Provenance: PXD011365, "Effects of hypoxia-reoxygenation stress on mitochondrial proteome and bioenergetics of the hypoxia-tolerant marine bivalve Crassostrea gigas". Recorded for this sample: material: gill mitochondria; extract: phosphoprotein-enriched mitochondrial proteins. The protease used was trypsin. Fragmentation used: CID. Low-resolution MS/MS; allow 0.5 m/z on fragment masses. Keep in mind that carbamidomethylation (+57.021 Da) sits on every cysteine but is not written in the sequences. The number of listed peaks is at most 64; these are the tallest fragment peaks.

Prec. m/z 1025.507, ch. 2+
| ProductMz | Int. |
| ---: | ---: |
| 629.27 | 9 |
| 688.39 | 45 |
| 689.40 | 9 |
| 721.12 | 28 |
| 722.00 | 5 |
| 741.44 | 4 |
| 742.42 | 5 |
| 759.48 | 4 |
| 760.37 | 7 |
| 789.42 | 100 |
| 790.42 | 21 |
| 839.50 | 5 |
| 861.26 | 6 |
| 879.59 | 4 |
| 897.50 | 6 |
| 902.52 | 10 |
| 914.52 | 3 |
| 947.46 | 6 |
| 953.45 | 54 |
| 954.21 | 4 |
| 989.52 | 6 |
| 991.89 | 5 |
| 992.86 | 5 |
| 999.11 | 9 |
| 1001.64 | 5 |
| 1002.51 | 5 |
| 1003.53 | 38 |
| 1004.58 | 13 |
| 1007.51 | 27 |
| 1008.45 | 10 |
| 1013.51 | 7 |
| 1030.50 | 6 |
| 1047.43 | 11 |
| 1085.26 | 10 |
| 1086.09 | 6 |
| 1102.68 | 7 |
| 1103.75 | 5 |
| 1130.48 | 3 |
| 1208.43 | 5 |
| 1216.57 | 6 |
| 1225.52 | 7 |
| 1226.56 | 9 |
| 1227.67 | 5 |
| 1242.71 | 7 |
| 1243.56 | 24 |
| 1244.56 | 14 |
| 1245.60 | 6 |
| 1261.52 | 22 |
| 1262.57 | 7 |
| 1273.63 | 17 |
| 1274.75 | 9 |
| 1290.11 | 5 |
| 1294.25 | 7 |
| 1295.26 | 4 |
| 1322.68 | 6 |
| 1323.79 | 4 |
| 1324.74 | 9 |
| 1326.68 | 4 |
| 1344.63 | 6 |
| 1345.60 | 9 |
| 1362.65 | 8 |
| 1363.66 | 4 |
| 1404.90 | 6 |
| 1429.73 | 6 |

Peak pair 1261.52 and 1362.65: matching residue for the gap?
Between the peaks lies a gap of 101.13, matching threonine (T), for which the residue mass is 101.05.

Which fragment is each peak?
{"y6": 688.39, "y7": 789.42, "y8": 902.52, "y9": 1003.53, "y10": 1102.68, "y11": 1216.57, "y12": 1273.63, "b10": 1047.43, "b12": 1261.52, "b13": 1362.65, "b6-17": 629.27, "b7-17": 760.37, "b10-17": 1030.50, "b11-18": 1130.48, "b12-18": 1243.56, "b13-18": 1344.63, "b13-17": 1345.60, "y6 M+1": 689.40, "y7 M+1": 790.42, "y9 M+1": 1004.58, "y10 M+1": 1103.75, "b12 M+1": 1262.57, "y12 M+1": 1274.75, "b13 M+1": 1363.66}

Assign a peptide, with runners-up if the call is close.
TLDNTTMGNVTITPTESVR, probability 0.99

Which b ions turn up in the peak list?
b10, b12 and b13.

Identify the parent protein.
RHD domain-containing protein (A0A8W8IF18), residues 498 to 516 (shared; other genes: 9).